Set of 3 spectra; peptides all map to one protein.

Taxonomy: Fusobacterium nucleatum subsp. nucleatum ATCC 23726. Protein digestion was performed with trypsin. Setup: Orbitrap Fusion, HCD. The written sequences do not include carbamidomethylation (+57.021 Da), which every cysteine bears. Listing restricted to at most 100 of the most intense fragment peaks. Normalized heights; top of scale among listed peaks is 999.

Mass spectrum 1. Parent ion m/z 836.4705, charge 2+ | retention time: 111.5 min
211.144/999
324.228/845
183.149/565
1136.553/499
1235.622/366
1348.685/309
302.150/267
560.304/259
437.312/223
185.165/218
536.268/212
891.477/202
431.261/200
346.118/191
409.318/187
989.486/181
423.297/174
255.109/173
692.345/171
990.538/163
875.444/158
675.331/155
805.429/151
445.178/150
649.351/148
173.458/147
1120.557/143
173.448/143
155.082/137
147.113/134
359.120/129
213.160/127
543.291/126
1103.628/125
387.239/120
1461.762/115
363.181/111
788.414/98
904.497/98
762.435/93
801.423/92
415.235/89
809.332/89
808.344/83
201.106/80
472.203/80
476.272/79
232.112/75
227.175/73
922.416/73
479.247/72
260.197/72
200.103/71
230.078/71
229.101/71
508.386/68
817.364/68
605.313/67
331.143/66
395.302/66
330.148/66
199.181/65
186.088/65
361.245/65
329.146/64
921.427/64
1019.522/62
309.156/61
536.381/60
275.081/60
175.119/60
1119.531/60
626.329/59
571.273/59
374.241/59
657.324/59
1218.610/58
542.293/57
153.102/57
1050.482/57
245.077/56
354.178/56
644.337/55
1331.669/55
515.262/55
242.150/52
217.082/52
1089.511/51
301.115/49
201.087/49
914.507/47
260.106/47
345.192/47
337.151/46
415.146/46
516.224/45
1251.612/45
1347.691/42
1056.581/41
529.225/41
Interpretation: LPIIVFNSLDEGNLK (99%)
Fragment ions: y1 = 147.113, a2 = 183.149, internal IV-CO = 185.165, internal II-CO = 199.181, b2 = 211.144, internal IV = 213.160, internal DE-CO = 217.082, internal II = 227.175, internal DE = 245.077, y2 = 260.197, internal EGN = 301.115, b3 = 324.228, y3 = 374.241, a4 = 409.318, internal PIIV = 423.297, y4 = 431.261, b4 = 437.312, a5 = 508.386, b5 = 536.381, y5-H2O = 542.293, y5 = 560.304, y6-H2O = 657.324, y6 = 675.331, y7 = 788.414, y8 = 875.444, y9 = 989.486, y10-NH3 = 1119.531, y10 = 1136.553, y11-NH3 = 1218.610, y11 = 1235.622
Probably co-isolated: ANCVAPGFIQTPMTDVLSEDTIK (3+, m/z 836.41): b2 = 186.088, b3 = 346.118, y3 = 361.245, y4 = 476.272, b5 = 516.224, y5 = 605.313, y6 = 692.345, y7 = 805.429, b8 = 817.364, y8 = 904.497, y9 = 1019.522, y11 = 1251.612

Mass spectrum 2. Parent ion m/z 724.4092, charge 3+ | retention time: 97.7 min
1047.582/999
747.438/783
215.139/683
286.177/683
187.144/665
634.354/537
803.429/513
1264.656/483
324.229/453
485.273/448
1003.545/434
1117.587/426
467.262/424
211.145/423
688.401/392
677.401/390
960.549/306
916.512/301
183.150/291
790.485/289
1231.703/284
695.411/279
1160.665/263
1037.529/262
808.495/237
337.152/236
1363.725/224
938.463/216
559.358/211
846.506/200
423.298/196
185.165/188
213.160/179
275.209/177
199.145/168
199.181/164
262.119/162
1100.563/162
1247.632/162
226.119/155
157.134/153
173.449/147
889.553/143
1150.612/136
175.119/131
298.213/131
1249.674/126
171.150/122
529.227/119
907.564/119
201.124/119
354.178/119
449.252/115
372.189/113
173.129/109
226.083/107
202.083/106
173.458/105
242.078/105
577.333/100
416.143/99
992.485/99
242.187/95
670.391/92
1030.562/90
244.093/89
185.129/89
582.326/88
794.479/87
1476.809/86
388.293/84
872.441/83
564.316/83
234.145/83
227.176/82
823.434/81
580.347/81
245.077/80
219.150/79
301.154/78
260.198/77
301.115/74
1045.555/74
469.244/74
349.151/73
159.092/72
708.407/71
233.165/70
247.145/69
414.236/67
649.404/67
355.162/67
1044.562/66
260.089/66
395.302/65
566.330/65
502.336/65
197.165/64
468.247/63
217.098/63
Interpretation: ENKLPIIVFNSLDEGNLKK (99%)
Fragment ions: b2-H2O = 226.083, b2 = 244.093, y2 = 275.209, internal EGN = 301.115, internal LPI = 324.229, internal FNS = 349.151, b3-H2O = 354.178, b3-NH3 = 355.162, b3 = 372.189, y3 = 388.293, internal DEGN = 416.143, internal PIIV = 423.298, b4-H2O = 467.262, b4-NH3 = 468.247, b4 = 485.273, y4 = 502.336, y5 = 559.358, b5-H2O = 564.316, b5 = 582.326, y6-H2O = 670.391, b6-H2O = 677.401, y6 = 688.401, b6 = 695.411, b7-H2O = 790.485, y7 = 803.429, b7 = 808.495, b8-H2O = 889.553, b8 = 907.564, y8 = 916.512, y9 = 1003.545, y10-NH3 = 1100.563, y10 = 1117.587, y11-NH3 = 1247.632, y11 = 1264.656, y12 = 1363.725, y13 = 1476.809
Probably co-isolated: TLAISNVLGSTITR (2+, m/z 723.42): y1 = 175.119, b2 = 215.139, b3 = 286.177, y5 = 577.333, y6 = 634.354, y7 = 747.438, y8 = 846.506, y9 = 960.549, y10 = 1047.582, y11 = 1160.665, y12 = 1231.703

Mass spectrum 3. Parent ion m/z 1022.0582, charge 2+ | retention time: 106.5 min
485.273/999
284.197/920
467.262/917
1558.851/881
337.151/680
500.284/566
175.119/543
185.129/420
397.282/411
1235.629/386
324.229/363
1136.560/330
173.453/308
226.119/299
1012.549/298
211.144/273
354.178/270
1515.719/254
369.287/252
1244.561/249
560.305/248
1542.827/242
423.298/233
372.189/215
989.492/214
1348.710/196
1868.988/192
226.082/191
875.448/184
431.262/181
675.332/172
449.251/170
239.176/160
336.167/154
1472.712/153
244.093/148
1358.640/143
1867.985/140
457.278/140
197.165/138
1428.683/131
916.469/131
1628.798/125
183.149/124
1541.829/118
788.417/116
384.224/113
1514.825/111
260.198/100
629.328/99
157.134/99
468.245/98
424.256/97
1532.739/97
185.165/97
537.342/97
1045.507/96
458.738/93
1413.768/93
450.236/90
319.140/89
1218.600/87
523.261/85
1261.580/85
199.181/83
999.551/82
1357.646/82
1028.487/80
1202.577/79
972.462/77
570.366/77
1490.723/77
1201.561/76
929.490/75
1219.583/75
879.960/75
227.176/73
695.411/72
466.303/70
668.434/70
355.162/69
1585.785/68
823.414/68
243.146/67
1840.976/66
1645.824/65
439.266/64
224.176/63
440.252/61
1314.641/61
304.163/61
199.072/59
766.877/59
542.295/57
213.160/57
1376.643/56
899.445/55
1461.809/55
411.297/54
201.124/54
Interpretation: ENKLPIIVFNSLDEGNLK (99%)
Fragment ions: b2-H2O = 226.082, b2 = 244.093, y2 = 260.198, internal LPI = 324.229, b3-H2O = 354.178, b3-NH3 = 355.162, b3 = 372.189, internal PIIV = 423.298, y4 = 431.262, a4 = 457.278, b4-H2O = 467.262, b4-NH3 = 468.245, b4 = 485.273, y5-H2O = 542.295, y5 = 560.305, internal PIIVF = 570.366, y6 = 675.332, b6 = 695.411, y7 = 788.417, y8 = 875.448, y9-NH3 = 972.462, y9 = 989.492, y10 = 1136.560, y11-NH3 = 1218.600, y11 = 1235.629, y12 = 1348.710, y13 = 1461.809, y14-NH3 = 1541.829, y14 = 1558.851
Probably co-isolated: LAVIISAISEEMREPVER (2+, m/z 1021.55): y1 = 175.119, b2 = 185.129, b3 = 284.197, y2 = 304.163, b4 = 397.282, y4 = 500.284, y5 = 629.328, b7 = 668.434, y7 = 916.469, y8 = 1045.507, y10 = 1261.580, y13 = 1532.739, b14 = 1542.827, y14 = 1645.824, b17 = 1867.985

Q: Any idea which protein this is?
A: Uridylate kinase (pyrH, Q8R6G5).

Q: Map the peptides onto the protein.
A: ENKLPIIVFNSLDEGNLK (207-224), ENKLPIIVFNSLDEGNLKK (207-225), LPIIVFNSLDEGNLK (210-224).

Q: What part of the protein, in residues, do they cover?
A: Covered residues: 19/239 (8%).